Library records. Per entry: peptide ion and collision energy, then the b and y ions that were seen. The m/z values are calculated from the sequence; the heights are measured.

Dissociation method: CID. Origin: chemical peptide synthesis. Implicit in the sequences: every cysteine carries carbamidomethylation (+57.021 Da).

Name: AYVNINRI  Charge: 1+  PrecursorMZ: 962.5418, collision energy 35
402.2459 / 14 <y3>
448.2191 / 21 <b4>
515.3300 / 14 <y4>
561.3031 / 29 <b5>
728.4413 / 7 <y6>
831.4471 / 100 <b7>

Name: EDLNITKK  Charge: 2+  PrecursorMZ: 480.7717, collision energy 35
358.7369 / 8 <y6 2+>
376.2554 / 3 <y3>
416.2504 / 3 <y7 2+>
472.2038 / 100 <b4>
489.3395 / 1 <y4>
585.2878 / 1 <b5>
603.3824 / 3 <y5>
716.4665 / 3 <y6>

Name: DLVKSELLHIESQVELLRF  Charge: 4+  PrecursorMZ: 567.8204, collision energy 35
166.0863 / 3 <y1>
229.1183 / 2 <b2>
274.6814 / 3 <y4 2+>
322.1874 / 7 <y2>
328.1867 / 6 <b3>
339.2027 / 4 <y5 2+>
388.7369 / 7 <y6 2+>
435.2714 / 24 <y3>
449.7658 / 1 <b8 2+>
455.5855 / 2 <b12 3+>
498.2717 / 8 <b13 3+>
518.2953 / 2 <b9 2+>
531.2945 / 18 <b14 3+>
543.3137 / 1 <b5>
548.3555 / 38 <y4>
574.8373 / 8 <b10 2+>
612.0034 / 16 <b16 3+>
639.3586 / 5 <b11 2+>
649.6981 / 5 <b17 3+>
677.3981 / 31 <y5>
680.7211 / 2 <y17 3+>
682.8746 / 7 <b12 2+>
701.7318 / 31 <b18 3+>
746.9039 / 100 <b13 2+>
776.4665 / 5 <y6>
796.4381 / 43 <b14 2+>
860.9594 / 36 <b15 2+>
917.5015 / 4 <b16 2+>
971.0438 / 7 <y16 2+>